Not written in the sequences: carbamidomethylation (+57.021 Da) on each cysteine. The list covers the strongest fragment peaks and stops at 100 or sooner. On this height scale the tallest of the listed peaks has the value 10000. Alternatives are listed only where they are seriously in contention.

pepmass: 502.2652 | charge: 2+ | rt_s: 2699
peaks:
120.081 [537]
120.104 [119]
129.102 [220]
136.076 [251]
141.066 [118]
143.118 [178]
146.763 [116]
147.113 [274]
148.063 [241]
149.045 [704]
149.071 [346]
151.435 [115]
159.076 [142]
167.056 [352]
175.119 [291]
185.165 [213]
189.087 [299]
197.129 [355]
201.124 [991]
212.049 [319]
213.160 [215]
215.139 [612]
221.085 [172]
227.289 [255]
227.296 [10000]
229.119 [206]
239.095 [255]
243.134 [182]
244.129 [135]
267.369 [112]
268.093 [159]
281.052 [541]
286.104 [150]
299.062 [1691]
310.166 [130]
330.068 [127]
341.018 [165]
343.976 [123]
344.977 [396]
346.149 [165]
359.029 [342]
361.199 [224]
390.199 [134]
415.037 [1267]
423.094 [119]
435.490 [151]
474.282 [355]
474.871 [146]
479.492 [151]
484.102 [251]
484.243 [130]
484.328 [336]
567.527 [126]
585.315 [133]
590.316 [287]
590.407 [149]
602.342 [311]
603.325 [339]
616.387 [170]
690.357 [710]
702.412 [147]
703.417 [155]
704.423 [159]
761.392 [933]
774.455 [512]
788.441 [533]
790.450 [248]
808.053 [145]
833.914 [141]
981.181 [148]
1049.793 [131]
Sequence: ELASELWR, 90%
Mods: none; Molecular formula: C45H70N12O14; Theoretical neutral mass: 1002.5134 Da; Error: +2.4 ppm; Backbone bonds with an ion: 6 of 7; From protein: Atrial natriuretic peptide receptor 1 (NPR1, P16066); Neutral mass: 1002.516 Da; Residues whose order the peaks leave open: E1-L2
Assignments:
175.119  y1
215.139  a2
243.134  b2
361.199  y2
474.282  y3
585.315  y4-H2O
603.325  y4
690.357  y5
761.392  y6

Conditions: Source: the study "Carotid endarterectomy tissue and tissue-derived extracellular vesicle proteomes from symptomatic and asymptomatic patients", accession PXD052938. This sample is of Homo sapiens origin. Proteolysis was carried out with trypsin. Instrument = Orbitrap Exploris 480; fragmentation = HCD.